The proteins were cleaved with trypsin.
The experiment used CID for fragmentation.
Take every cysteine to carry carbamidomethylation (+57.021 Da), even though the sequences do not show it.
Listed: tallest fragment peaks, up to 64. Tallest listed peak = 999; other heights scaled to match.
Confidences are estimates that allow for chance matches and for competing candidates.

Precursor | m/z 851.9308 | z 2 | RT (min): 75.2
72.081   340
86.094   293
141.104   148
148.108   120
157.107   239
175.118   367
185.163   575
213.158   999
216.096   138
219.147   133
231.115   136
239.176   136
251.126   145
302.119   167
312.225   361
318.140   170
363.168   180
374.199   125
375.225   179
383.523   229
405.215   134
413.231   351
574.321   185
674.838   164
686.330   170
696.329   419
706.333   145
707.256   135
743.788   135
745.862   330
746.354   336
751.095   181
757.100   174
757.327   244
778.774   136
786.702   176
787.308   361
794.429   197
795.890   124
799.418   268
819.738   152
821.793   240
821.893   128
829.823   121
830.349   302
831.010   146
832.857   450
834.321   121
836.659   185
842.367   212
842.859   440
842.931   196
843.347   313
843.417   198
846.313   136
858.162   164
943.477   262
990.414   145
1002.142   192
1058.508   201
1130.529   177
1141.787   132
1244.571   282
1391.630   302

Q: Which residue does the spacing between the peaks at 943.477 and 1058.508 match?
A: The gap equals 115.031 and corresponds to aspartate (D), which has a residue mass of 115.027.

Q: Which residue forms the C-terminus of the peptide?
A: Arginine, symbol R.

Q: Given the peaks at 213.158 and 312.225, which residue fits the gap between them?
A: That is a gap of 99.067, so it matches valine (V) (residue mass 99.068).

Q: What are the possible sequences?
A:
* LVVFDADGSISWTHR - 0.99

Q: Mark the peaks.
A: 175.118 (y1) | 413.231 (y3) | 686.330 (y5) | 799.418 (y6) | 943.477 (y8) | 1058.508 (y9) | 1244.571 (y11) | 1391.630 (y12) | 696.329 (y12++) | 745.862 (y13++) | 213.158 (b2) | 312.225 (b3) | 574.321 (b5) | 157.107 (y1-H2O) | 185.163 (a2) | 842.931 (precursor-H2O++) | 843.417 (precursor-NH3++) | 72.081 (Imm-V) | 86.094 (Imm-L/I)

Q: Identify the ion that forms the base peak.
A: m/z: 213.158 | Ion: b2 | Description: the first 2 residues (LV), charge 1+

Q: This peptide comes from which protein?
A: Thioredoxin (trxA, I3R404), residues 162 to 176.

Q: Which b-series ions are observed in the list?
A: b2, b3 and b5.

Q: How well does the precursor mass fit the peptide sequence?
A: Computed m/z 851.9310, giving -0.2 ppm error.